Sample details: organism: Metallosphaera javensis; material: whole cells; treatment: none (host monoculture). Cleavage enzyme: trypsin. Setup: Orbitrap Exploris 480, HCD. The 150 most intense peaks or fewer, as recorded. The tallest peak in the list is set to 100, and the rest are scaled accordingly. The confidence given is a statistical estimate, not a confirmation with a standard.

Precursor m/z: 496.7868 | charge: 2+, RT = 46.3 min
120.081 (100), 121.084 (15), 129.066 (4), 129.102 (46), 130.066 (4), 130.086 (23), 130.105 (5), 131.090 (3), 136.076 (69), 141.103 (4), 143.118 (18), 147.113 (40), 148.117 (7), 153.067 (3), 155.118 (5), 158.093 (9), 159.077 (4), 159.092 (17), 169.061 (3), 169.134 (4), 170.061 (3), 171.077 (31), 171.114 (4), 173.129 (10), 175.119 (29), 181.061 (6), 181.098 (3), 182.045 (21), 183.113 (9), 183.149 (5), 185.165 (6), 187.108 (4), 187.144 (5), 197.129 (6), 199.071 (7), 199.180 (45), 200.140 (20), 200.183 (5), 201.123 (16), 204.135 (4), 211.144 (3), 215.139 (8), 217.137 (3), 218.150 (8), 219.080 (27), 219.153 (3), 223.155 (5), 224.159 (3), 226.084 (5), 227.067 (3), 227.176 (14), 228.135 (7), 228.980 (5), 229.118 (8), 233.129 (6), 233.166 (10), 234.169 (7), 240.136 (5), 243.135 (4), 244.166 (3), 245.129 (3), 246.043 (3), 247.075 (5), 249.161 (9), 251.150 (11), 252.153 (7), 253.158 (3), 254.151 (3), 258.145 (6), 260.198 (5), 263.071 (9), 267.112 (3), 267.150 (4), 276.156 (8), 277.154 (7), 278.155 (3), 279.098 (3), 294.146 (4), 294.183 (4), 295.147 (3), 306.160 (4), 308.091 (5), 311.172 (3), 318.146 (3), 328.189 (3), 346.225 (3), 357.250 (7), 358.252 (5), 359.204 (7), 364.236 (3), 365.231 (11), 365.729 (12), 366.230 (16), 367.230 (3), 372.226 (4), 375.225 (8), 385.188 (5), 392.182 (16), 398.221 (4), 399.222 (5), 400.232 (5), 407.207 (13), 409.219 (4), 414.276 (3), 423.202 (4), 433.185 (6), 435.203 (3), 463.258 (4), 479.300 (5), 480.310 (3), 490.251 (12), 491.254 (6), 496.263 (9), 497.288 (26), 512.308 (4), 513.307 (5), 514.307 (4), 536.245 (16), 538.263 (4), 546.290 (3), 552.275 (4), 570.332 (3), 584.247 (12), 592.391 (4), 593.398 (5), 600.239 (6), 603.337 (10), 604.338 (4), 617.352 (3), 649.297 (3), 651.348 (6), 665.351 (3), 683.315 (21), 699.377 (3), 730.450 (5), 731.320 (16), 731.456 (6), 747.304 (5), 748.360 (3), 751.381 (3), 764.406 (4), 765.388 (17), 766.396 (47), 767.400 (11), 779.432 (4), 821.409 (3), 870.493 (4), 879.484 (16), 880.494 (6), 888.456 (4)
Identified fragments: 147.113 (y1 +K), 276.156 (y2 +E), 375.225 (y3 +V), 490.251 (y4 +D), 603.337 (y5 +L), 766.396 (y6 +Y), 879.484 (y7 +L), 227.176 (b2 +IL), 129.102 (y1-H2O), 130.086 (y1-NH3), 258.145 (y2-H2O), 372.226 (b3-H2O), 199.180 (a2), 328.189 (internal-LDV), 392.182 (internal-YLD), 491.254 (internal-YLDV), 136.076 (imm(Y)), 130.105 (y1-H2O M+1), 131.090 (y1-NH3 M+1), 148.117 (y1 M+1), 200.183 (a2 M+1), 604.338 (y5 M+1), 767.400 (y6 M+1), 880.494 (y7 M+1)
Candidate: ILYLDVEK [secure]
Calculated monoisotopic mass: 991.5590 Da
Share of listed intensity explained: 30%
Backbone bonds with an ion: 7 of 7
Stretches of unproven order: none